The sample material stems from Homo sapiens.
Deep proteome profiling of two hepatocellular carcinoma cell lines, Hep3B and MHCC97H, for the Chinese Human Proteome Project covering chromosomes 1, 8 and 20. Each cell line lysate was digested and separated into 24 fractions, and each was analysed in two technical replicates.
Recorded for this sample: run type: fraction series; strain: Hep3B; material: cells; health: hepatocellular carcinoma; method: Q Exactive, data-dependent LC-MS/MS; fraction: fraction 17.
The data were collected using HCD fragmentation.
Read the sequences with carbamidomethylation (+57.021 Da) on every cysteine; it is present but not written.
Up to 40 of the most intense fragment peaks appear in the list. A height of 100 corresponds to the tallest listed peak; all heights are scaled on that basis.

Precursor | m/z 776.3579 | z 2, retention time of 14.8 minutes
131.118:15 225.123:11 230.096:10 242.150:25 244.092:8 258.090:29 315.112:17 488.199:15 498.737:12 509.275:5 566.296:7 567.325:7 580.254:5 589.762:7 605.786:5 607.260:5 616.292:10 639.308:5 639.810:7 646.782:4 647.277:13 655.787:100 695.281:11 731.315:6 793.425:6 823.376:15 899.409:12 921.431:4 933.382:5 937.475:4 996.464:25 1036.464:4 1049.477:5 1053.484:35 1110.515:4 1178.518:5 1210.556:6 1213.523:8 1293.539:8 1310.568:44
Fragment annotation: 225.12 (b2-NH3), 230.10 (int PC-CO), 242.15 (b2), 244.09 (y2-H2O), 258.09 (int PC), 315.11 (int PCG), 488.20 (y4), 498.74 (y9^2), 509.28 (int PPADK), 580.25 (int PCGPPA), 607.26 (y11^2), 616.29 (y5), 646.78 (y12-H2O^2), 647.28 (y12-NH3^2), 655.79 (y12^2), 731.32 (y6), 899.41 (y8), 996.46 (y9), 1036.46 (y10-NH3), 1053.48 (y10), 1213.52 (y11), 1293.54 (y12-NH3), 1310.57 (y12)
Call: LQPCGPPADKPEEN (0.99)
Mods: only the fixed ones
Theoretical neutral mass: 1550.7035 Da
Precursor error: -1.5 ppm
Residues whose order the peaks leave open: L1-Q2, P7-A8, P11-N14